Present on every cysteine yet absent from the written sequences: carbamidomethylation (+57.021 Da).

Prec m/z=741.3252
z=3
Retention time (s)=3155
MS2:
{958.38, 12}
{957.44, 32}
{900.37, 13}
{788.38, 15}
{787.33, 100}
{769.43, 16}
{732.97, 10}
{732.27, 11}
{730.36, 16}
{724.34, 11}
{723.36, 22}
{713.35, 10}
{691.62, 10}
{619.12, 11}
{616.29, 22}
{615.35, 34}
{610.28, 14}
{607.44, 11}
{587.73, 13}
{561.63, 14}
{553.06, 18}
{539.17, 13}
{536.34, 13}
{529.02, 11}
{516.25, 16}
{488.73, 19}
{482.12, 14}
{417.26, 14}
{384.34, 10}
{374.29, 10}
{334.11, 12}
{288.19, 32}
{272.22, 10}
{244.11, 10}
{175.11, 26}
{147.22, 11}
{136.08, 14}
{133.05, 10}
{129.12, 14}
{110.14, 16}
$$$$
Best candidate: M[Oxidation]HVHDEN[Ammonia-loss]NECGIGDVVEIR - very low, 35%; else M[Oxidation]HVHDENN[Ammonia-loss]ECGIGDVVEIR - very low, 35%
Neutral mass: 2220.954 Da
Assigned peaks for the first candidate: Imm-H at 110.14 | y1 at 175.11 | y2 at 288.19 | y3 at 417.26 | b8++ at 488.73 | y4 at 516.25 | b9++ at 553.06 | y5 at 615.35 | y6-NH3 at 713.35 | y6 at 730.36 | y7-H2O at 769.43 | y7 at 787.33 | y7 M+1 at 788.38 | y8 at 900.37 | y9 at 957.44 | y9 M+1 at 958.38

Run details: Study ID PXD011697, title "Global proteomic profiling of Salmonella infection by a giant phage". Species sampled: Salmonella phage SPN3US. Sample conditions: material: cells; medium: M9CA medium with glucose. Proteins were subjected to digestion with trypsin. Spectra from Orbitrap Fusion Lumos. Expect fragment mass errors of up to 0.5 m/z.